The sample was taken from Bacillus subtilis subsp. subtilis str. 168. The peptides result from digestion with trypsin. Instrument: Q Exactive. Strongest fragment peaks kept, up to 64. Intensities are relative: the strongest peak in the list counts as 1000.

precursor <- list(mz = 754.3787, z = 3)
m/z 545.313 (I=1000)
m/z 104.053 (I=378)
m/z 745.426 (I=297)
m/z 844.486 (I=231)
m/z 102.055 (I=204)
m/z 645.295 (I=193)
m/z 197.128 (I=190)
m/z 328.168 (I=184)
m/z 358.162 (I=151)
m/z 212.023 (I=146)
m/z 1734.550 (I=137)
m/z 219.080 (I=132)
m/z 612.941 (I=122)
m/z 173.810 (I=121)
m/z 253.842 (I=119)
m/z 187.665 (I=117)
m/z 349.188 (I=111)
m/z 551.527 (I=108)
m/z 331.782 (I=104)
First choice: M[+15.9949]ADPTIVEEVMNAVSIPVMAK
Probability: 85%
Theoretical neutral mass: 2260.1153 Da
Protein: Pyridoxal 5'-phosphate synthase subunit PdxS (pdxS, P37527)
Species: Bacillus subtilis
Stretches of unproven order: M1-A2, D3-I6, V7-A13, S15-I16, P17-V18, M19-K21
Peaks accounted for: 102.055 is imm(E), 104.053 is imm(M), 197.128 is internal PV, 219.080 is b2, 328.168 is internal PVM, 349.188 is y3, 358.162 is internal VEE, 545.313 is y5, 645.295 is b6, 745.426 is y7, 844.486 is y8